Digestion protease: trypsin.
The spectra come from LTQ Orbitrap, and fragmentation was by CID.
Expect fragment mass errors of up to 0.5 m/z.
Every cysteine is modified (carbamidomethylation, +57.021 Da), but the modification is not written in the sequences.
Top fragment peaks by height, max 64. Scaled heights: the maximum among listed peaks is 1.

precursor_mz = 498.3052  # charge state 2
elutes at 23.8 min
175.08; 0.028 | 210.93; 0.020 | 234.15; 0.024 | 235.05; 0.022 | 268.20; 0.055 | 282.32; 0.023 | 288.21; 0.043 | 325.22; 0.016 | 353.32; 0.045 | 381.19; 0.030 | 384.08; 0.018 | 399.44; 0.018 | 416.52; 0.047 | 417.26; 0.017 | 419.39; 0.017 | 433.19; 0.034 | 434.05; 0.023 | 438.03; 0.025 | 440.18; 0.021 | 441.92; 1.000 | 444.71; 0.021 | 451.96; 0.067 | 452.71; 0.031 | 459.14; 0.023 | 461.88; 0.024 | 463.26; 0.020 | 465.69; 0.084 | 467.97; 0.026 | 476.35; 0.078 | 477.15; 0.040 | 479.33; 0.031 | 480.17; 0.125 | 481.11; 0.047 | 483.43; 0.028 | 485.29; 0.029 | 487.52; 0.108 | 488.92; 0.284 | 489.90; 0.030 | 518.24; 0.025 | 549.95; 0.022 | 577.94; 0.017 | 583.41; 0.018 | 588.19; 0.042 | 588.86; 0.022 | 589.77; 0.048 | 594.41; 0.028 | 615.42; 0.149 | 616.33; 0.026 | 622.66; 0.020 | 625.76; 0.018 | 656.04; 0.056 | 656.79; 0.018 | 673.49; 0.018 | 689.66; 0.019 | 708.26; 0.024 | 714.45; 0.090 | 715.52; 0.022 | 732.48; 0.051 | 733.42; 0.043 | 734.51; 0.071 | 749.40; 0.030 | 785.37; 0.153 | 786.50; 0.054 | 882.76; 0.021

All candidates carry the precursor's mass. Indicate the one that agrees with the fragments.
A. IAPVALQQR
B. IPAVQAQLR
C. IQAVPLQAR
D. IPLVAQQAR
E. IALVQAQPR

B fits best. b and y ions matched to peaks: 8 for A, 13 for B, 5 for C, 6 for D and 3 for E.

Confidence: 0.99
Annotated peaks: 175.08 y1+ | 288.21 y2+ | 487.52 y4+ | 615.42 y5+ | 714.45 y6+ | 785.37 y7+ | 441.92 y8++ | 282.32 b3+ | 381.19 b4+ | 616.33 y5+ isotope | 715.52 y6+ isotope | 786.50 y7+ isotope